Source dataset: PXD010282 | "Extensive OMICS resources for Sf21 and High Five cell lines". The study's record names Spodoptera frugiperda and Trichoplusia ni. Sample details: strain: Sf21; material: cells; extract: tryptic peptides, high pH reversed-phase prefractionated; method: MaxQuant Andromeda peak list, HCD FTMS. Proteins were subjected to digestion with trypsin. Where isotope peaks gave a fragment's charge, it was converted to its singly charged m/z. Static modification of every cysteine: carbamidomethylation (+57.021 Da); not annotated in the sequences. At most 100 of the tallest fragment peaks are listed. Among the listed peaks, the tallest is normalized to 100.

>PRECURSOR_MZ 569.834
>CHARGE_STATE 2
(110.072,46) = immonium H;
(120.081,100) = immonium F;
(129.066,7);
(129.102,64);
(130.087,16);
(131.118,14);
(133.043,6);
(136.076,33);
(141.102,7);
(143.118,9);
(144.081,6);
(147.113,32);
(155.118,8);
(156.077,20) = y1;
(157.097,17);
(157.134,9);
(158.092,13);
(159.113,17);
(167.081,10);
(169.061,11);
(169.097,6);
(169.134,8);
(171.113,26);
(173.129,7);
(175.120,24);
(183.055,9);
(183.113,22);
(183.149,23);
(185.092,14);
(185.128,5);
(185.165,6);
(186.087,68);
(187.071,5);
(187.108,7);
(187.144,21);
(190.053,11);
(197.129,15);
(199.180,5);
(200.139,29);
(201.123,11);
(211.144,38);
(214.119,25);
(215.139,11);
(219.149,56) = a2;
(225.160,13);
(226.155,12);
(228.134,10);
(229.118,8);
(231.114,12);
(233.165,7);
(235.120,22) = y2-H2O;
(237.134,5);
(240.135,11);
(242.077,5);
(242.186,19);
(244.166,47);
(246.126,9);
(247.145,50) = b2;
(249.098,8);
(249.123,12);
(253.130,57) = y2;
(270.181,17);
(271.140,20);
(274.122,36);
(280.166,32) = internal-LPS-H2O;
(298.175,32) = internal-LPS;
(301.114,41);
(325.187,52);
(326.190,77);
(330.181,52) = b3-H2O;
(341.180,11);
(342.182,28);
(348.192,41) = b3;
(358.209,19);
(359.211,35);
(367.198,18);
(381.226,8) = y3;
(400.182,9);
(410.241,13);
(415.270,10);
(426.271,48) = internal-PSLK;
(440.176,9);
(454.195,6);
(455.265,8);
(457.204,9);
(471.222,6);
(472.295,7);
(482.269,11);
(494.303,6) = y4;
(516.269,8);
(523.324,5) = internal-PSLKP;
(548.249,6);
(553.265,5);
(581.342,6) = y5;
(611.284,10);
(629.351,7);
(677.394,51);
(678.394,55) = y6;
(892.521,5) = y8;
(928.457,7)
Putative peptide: VFTLPSLKPH
P(correct): 99%
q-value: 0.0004
Specificity: one end was not made by the enzyme
Order not shown by the fragments: V1-F2